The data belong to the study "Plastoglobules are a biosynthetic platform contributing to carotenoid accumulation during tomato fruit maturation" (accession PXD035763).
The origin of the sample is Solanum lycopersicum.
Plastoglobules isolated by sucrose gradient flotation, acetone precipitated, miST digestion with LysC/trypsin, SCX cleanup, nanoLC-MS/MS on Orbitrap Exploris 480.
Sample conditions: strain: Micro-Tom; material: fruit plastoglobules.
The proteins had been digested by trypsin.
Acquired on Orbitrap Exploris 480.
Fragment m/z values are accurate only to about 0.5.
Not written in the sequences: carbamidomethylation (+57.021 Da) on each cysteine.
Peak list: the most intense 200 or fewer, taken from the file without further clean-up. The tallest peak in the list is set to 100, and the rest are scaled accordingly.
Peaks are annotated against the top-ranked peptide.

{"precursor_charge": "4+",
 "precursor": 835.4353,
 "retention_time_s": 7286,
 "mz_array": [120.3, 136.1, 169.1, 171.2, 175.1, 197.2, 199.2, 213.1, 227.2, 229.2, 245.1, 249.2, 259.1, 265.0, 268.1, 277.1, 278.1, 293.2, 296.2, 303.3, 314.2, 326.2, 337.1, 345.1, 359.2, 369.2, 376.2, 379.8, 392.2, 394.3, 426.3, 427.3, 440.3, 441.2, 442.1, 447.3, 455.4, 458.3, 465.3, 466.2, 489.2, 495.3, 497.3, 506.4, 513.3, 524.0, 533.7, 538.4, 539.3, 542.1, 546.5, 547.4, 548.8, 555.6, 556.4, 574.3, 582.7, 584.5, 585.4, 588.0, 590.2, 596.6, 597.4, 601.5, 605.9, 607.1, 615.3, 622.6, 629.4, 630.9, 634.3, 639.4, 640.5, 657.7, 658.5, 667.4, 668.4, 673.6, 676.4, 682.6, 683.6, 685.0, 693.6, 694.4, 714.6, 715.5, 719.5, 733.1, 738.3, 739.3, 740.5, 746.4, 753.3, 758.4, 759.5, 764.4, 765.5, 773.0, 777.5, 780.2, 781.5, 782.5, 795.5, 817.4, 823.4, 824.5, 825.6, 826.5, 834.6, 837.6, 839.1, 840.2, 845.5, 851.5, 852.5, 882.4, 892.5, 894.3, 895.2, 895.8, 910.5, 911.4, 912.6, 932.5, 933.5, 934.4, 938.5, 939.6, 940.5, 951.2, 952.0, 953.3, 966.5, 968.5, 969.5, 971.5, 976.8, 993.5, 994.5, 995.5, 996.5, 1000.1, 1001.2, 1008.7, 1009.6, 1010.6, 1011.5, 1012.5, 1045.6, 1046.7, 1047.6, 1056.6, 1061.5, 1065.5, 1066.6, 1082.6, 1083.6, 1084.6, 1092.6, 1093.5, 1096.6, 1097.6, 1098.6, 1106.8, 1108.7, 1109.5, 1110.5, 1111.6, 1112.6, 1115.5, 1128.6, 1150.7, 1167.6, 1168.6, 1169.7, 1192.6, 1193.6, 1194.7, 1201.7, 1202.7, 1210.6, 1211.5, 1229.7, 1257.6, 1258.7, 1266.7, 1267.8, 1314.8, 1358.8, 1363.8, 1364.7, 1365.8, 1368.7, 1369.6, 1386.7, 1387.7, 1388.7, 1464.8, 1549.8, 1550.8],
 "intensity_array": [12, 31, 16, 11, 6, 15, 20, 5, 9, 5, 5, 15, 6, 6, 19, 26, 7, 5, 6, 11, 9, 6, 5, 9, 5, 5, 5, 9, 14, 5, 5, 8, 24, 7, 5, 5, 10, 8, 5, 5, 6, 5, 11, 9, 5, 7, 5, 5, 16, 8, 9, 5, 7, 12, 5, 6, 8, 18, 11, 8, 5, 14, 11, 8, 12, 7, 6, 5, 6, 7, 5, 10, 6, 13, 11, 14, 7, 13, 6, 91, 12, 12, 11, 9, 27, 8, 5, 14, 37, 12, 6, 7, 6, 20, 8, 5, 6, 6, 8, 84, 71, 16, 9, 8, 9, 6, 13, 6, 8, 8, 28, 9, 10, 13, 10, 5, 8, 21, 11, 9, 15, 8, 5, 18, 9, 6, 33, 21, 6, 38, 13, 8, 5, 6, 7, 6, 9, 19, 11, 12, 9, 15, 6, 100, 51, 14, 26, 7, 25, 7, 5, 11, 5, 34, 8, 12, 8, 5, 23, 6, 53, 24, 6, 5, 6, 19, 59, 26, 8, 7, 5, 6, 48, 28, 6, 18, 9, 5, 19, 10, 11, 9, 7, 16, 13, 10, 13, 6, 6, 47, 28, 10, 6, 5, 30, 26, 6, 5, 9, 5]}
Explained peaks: 136.1 -> immonium Y; 175.1 -> y1; 259.1 -> b2; 303.3 -> y3; 440.3 -> y4; 441.2 -> y4 M+1; 506.4 -> b9^2; 539.3 -> y5; 584.5 -> y12^2; 667.4 -> y6; 668.4 -> y6 M+1; 682.6 -> y14^2; 733.1 -> y15^2; 738.3 -> y7; 739.3 -> y7 M+1; 781.5 -> y16^2; 795.5 -> b7; 839.1 -> y17^2; 851.5 -> y8; 892.5 -> b8-H2O; 910.5 -> b8; 911.4 -> b8 M+1; 938.5 -> y9; 939.6 -> y9 M+1; 993.5 -> b9-H2O; 1009.6 -> y10; 1010.6 -> y10 M+1; 1011.5 -> b9; 1012.5 -> b9 M+1; 1082.6 -> a10; 1092.6 -> b10-H2O; 1096.6 -> y11; 1097.6 -> y11 M+1; 1110.5 -> b10; 1111.6 -> b10 M+1; 1167.6 -> y12; 1168.6 -> y12 M+1; 1257.6 -> b11; 1258.7 -> b11 M+1; 1266.7 -> y13; 1363.8 -> y14; 1364.7 -> y14 M+1; 1386.7 -> b12; 1387.7 -> b12 M+1; 1464.8 -> y15; 1549.8 -> b13; 1550.8 -> b13 M+1
Candidates, best first:
1. EELGRPIDTVFEYIDPTPVASASIAQVHGAR - almost certain
Modifications: none; Chemical formula: C148H232N40O48; Monoisotopic mass: 3337.6943 Da; Error: +5.3 ppm; Share of listed intensity explained: 41%; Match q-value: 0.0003; Protein: ABC1 atypical kinase-like domain-containing protein (LOC101253462, A0A3Q7FLU7); Location: 182-212; Organism: Solanum lycopersicum; Precursor neutral mass: 3337.712 Da